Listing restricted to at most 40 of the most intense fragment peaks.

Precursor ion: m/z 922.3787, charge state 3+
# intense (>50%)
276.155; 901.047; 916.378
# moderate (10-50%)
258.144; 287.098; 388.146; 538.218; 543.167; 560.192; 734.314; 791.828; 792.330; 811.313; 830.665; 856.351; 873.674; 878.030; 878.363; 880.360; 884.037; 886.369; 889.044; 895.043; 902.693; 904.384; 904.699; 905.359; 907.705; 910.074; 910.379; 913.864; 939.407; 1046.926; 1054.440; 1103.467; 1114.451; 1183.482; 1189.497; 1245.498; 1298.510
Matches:
1) DGNTGDIKEEGTLVDEDKGTDM(ox)DEK and a calcium ion in place of two protons (+37.947 Da), position not fixed by the fragments | 0.40
Observed mass: 2764.114 Da
Fragment assignments:
mz,ion
258.144,y_2-H2O
276.155,y_2
287.098,b_3
388.146,b_4
538.218,y_4
543.167,b_6-NH3
560.192,b_6
734.314,b_14^2+
791.828,b_15^2+
792.330,b_15^2+ 13C
811.313,y_7
856.351,b_16^2+
884.037,y_24^3+
901.047,parent-CH4SO^3+
905.359,b_17-NH3^2+
913.864,b_17^2+
916.378,parent-H2O^3+
939.407,y_8
1046.926,y_18^2+
1054.440,y_9
1103.467,y_19^2+
1114.451,b_21^2+
1183.482,y_10
1189.497,y_21^2+
1245.498,b_23^2+
1298.510,y_11

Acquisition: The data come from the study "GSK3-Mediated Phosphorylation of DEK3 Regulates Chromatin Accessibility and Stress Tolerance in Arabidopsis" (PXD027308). Organism(s): Arabidopsis thaliana. 10-day-old seedlings formaldehyde cross-linked; nuclei isolated, chromatin sonicated; anti-GFP immunoprecipitation; glycine elution, trypsin digestion; nanoLC (UltiMate 3000, 2 h gradient) on Q Exactive. Sample details: material: seedling nuclei; time: 10 days old; genotype: DEK3-GFP wild type; treatment: GFP immunoprecipitation; extract: anti-GFP pull-down of cross-linked nuclear extract. Protease for the digest: trypsin. Note that the data were acquired on Q Exactive with HCD fragmentation.